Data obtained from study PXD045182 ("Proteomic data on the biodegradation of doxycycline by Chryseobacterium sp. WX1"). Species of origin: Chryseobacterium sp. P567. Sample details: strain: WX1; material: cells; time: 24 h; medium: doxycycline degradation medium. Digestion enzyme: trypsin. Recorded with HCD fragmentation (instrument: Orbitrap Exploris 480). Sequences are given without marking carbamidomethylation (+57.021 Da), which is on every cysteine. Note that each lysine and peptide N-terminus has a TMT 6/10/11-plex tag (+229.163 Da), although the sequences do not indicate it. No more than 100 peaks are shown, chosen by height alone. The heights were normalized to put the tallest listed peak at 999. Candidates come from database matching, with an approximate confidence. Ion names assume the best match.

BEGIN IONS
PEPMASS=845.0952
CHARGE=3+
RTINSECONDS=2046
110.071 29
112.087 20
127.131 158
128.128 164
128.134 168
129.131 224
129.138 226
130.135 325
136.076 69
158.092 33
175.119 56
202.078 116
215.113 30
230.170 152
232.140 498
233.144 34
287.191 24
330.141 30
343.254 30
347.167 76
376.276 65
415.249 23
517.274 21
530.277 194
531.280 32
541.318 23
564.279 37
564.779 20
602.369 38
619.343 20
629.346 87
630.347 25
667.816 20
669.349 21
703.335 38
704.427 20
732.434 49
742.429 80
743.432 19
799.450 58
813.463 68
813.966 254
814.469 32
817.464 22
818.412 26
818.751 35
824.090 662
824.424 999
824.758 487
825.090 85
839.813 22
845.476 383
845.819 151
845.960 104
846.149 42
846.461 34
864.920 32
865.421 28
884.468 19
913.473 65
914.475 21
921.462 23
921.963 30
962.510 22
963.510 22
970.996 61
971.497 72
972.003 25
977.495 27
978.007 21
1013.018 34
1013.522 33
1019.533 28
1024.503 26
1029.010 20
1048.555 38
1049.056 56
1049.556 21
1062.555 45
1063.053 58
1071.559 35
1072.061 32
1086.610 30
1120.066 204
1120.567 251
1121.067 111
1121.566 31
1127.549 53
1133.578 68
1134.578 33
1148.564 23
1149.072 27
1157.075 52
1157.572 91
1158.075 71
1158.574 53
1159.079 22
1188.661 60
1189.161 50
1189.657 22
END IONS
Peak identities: y(1) at 175.119; y(2) at 232.140; b(1) at 287.191; b(2) at 415.249; b(3) at 530.277; b(4) at 629.346; b(5) at 742.429; b(6) at 799.450; b(7) at 962.510; b(8) at 1019.533; b(9) at 1133.578; y(1)-NH3 at 158.092; y(2)-NH3 at 215.113; R-NH3 immonium at 112.087; Y immonium at 136.076; intact tag at 230.170; tag reporter at 127.131; tag reporter at 128.128; tag reporter at 128.134; tag reporter at 129.131; tag reporter at 129.138; tag reporter at 130.135; y(2) M+1 at 233.144; b(3) M+1 at 531.280; b(4) M+1 at 630.347; b(5) M+1 at 743.432; b(7) M+1 at 963.510; b(9) M+1 at 1134.578
Suggested sequence: GQDVIGYGNPIMM[+15.9949]PIGEAVNGR (tentative, 60%); or GQDVIGYGNPIM[+15.9949]MPIGEAVNGR (tentative, 40%)
Observed mass: 2532.264 Da